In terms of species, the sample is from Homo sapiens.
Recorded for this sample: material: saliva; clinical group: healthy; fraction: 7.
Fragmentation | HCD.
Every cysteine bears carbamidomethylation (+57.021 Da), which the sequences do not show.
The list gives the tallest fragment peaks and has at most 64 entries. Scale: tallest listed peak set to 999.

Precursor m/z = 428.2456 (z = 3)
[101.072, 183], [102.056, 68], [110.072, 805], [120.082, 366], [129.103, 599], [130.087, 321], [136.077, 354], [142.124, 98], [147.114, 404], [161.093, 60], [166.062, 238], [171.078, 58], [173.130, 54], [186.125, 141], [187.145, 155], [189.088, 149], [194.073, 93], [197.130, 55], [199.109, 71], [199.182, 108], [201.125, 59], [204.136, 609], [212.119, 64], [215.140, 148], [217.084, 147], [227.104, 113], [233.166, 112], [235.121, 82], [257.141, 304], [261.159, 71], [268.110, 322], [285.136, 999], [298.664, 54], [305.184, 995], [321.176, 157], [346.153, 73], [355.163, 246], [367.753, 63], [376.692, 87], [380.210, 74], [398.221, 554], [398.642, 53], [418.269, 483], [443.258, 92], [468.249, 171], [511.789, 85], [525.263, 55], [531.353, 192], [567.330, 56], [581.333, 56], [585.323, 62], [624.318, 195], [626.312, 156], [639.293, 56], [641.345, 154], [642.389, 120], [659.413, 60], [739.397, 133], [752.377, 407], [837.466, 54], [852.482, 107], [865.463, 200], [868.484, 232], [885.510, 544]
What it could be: {"LFHPEQLITGK": 0.85, "IFHPEQLITGK": 0.15}
The I/L forms fit the peaks equally well.
Mods: none; Theoretical neutral mass: 1281.7081 Da; Precursor mass error: +5.3 ppm; Intensity explained: 79%
Matched peaks, assuming the first: 147.114 = y1; 204.136 = y2; 305.184 = y3; 418.269 = y4; 531.353 = y5; 659.413 = y6; 885.510 = y8; 443.258 = y8 2+; 511.789 = y9 2+; 585.323 = y10 2+; 261.159 = b2; 398.221 = b3; 624.318 = b5; 752.377 = b6; 376.692 = b6 2+; 865.463 = b7; 129.103 = y1-H2O; 130.087 = y1-NH3; 186.125 = y2-H2O; 201.125 = y4-NH3 2+; 642.389 = y6-NH3; 868.484 = y8-NH3; 380.210 = b3-H2O; 233.166 = a2; 837.466 = a7; 187.145 = internal IT-CO; 197.130 = internal IT-H2O; 199.109 = internal PE-CO; 215.140 = internal IT; 227.104 = internal PE; 235.121 = internal HP; 257.141 = internal FH-CO; 285.136 = internal FH; 355.163 = internal PEQ; 468.249 = internal PEQL; 581.333 = internal PEQLI; 101.072 = imm(Q); 102.056 = imm(E); 110.072 = imm(H); 120.082 = imm(F)